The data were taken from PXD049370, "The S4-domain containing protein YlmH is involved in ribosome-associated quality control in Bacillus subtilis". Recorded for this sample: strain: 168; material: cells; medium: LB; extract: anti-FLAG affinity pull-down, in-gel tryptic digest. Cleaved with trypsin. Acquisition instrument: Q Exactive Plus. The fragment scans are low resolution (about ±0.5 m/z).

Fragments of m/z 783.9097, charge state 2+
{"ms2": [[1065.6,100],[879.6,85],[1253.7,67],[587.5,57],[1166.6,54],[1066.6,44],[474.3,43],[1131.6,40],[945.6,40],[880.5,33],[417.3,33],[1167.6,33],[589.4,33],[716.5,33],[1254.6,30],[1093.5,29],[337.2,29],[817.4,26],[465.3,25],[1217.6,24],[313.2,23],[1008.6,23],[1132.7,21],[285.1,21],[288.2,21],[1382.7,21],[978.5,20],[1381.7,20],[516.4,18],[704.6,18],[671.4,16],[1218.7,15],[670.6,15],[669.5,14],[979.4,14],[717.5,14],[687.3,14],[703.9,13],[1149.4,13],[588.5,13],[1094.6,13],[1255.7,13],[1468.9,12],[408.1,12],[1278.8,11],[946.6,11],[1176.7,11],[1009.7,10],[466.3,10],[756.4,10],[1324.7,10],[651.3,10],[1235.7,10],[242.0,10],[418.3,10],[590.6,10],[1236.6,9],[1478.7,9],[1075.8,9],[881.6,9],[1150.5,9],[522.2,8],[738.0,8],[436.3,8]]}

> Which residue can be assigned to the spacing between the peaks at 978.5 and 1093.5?
The observed gap, 115.0, agrees with the residue mass of aspartate (D), 115.0.

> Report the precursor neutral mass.
That works out to 1565.805 Da: (m/z − 1.00728) × 2.

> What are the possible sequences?
(-17.03)-QPQVGEKLDDIVSR (99%)

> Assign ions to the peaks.
b_3 at 337.2, b_4 at 436.3, a_5 at 465.3, y_4 at 474.3, y_5 at 589.4, y_5 iso1 at 590.6, y_6-NH3 at 687.3, y_6 at 704.6, y_7 at 817.4, y_8 at 945.6, y_8 iso1 at 946.6, b_9 at 978.5, b_9 iso1 at 979.4, b_10 at 1093.5, b_10 iso1 at 1094.6, y_10 at 1131.6, y_10 iso1 at 1132.7

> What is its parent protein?
Uncharacterized protein YtoI (ytoI, O34921), residues 312 to 325.